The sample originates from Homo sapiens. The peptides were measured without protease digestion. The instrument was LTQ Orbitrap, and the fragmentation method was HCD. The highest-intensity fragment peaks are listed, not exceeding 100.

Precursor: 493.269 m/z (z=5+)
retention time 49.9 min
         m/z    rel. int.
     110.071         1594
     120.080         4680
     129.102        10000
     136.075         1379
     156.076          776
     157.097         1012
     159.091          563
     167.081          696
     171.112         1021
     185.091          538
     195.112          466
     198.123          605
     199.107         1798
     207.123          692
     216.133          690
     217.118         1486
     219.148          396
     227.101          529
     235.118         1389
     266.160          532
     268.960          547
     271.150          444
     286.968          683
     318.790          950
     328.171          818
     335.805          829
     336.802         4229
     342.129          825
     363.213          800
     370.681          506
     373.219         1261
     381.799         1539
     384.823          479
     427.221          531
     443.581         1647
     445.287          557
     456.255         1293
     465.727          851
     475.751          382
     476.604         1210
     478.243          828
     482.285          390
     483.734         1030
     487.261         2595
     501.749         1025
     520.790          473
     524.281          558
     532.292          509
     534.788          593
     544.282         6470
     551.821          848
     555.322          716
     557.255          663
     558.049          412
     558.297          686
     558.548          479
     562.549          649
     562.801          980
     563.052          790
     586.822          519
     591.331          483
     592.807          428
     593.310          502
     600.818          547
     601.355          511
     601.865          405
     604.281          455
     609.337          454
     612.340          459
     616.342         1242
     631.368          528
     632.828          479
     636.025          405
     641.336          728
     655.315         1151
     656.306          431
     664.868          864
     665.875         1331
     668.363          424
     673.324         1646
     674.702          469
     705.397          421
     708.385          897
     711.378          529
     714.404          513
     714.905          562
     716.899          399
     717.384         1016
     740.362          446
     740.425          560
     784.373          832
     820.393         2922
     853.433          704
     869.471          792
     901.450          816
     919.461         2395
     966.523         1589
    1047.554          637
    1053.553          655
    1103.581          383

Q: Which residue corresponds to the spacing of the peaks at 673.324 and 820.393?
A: gap=147.069; residue=phenylalanine (F); residue mass=147.068

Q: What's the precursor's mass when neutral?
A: Mass (neutral) 2461.309 Da, computed as (m/z − 1.00728) × 5.

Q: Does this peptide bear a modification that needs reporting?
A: None to report.

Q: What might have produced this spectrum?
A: KSPEDLERLLPHKVFEGNRPT
Estimated confidence: 99%

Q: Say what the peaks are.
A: 110.071 imm(H), 120.080 imm(F), 157.097 b3++, 198.123 b2-H2O, 199.107 b2-NH3, 216.133 b2, 217.118 y2, 328.171 GNR internal, 342.129 PED internal, 363.213 PHK internal, 373.219 y3, 478.243 b8++, 487.261 y4, 524.281 y9++, 534.788 b9++, 544.282 y5, 557.255 b5, 591.331 b10++, 592.807 y10++, 593.310 y10++ isotope, 632.828 y11-NH3++, 636.025 y16+++, 641.336 y11++, 655.315 y6-H2O, 673.324 y6, 708.385 b12++, 717.384 y18+++, 820.393 y7, 901.450 y8-H2O, 919.461 y8, 1047.554 y9

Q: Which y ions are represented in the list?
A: y2, y3, y4, y5, y6, y7, y8, y9, y10, y11, y16 and y18.

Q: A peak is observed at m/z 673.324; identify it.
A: The ion y6 gives the peak at m/z 673.324; it corresponds to the last 6 residues (EGNRPT), charge 1+.

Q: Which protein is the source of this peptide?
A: Glucose-6-phosphate isomerase (GPI, P06744), residues 454 to 474.

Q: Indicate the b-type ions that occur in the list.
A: b2, b3, b5, b8, b9, b10 and b12.